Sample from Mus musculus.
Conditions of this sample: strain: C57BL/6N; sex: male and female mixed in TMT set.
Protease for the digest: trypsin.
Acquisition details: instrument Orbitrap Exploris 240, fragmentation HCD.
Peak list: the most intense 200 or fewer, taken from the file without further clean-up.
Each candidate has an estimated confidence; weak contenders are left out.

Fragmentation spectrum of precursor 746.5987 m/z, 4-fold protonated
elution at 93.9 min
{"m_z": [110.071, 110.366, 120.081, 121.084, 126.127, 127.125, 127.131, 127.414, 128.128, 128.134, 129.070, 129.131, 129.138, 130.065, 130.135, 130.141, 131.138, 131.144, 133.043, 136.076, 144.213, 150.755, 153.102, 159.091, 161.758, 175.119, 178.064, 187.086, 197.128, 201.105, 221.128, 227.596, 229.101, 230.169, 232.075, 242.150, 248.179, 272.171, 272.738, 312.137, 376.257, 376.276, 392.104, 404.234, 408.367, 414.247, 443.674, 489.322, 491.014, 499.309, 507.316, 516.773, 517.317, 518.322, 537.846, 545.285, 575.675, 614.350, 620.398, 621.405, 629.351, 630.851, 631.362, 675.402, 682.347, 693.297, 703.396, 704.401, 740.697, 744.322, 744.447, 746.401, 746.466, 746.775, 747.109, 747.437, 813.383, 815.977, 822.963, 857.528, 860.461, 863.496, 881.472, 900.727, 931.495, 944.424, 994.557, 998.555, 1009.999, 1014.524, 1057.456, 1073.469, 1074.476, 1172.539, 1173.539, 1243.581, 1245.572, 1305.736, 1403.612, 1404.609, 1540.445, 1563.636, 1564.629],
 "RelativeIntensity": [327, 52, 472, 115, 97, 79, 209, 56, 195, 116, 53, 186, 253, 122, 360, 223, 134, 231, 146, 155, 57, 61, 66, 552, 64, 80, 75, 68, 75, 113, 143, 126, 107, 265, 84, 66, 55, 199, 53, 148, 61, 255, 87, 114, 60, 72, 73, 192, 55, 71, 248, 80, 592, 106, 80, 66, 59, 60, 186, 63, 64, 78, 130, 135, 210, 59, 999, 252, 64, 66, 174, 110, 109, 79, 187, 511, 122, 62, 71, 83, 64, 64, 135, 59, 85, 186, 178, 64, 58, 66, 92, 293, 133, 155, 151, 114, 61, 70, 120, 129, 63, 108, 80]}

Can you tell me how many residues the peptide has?
It contains 24 residues.

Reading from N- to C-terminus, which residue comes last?
Arginine, symbol R.

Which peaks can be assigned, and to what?
703.396 b4; 517.317 b3; 159.091 immonium W; 120.081 immonium F; 130.135 reporter ion; 110.071 immonium H; 1073.469 y9; 230.169 intact tag; 129.138 reporter ion; 704.401 b4 isotope; 131.144 reporter ion; 130.141 reporter ion; 682.347 y6; 127.131 reporter ion; 272.171 y2; 128.128 reporter ion; 489.322 a3; 944.424 y8; 129.131 reporter ion; 1172.539 y10; 1173.539 y10 isotope; 133.043 immonium C(cam); 675.402 a4; 131.138 reporter ion; 1074.476 y9 isotope; 1404.609 y12 isotope; 813.383 y7; 1403.612 y12; 128.134 reporter ion; 121.084 immonium F isotope; 404.234 b2; 1243.581 y11; 201.105 internal PM-CO; 1563.636 y13; 229.101 internal PM; 518.322 b3 isotope; 126.127 reporter ion; 392.104 internal AC(+57.02)C(+57.02); 931.495 b6; 232.075 internal AC(+57.02); 175.119 y1; 1564.629 y13 isotope; 127.125 reporter ion; 414.247 y4; 499.309 b3-H2O; 242.150 internal GLA; 1014.524 b7-H2O; 545.285 y5; 693.297 y12-H2O^2+

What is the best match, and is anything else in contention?
(+229.16)-SSLWPMTFGLAC(+57.02)C(+57.02)AVEMMHMAAPR
Probability correct: 99%
Other contenders: none